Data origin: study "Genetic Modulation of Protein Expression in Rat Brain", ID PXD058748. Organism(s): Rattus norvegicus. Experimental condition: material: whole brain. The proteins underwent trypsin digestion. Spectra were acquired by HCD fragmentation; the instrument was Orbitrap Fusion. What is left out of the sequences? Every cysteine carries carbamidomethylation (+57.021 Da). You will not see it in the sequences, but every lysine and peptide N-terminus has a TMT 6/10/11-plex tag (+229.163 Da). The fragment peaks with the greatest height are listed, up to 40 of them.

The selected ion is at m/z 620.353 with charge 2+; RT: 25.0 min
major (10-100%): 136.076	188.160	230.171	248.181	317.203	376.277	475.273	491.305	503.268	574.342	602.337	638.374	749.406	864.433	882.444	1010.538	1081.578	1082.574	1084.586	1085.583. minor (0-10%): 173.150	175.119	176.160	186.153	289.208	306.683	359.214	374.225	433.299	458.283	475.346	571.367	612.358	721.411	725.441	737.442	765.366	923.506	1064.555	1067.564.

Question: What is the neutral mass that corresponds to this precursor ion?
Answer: Mass (neutral) 1238.691 Da, computed as (m/z − 1.00728) × 2.

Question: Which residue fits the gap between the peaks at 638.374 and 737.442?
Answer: Peak-to-peak difference 99.068; matches valine (V), residue mass 99.068.

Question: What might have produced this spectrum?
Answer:
1. SGEVFDK, probability 99%

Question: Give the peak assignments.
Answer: {"230.171": "intact tag", "289.208": "a1", "317.203": "b1", "374.225": "b2", "376.277": "y1", "475.273": "a3", "491.305": "y2", "503.268": "b3", "574.342": "a4", "602.337": "b4", "638.374": "y3", "721.411": "a5", "737.442": "y4", "749.406": "b5", "864.433": "b6", "923.506": "y6"}

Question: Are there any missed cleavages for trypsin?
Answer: No missed sites.

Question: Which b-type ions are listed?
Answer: b1, b2, b3, b4, b5 and b6.

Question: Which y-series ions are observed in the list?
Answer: y1, y2, y3, y4 and y6.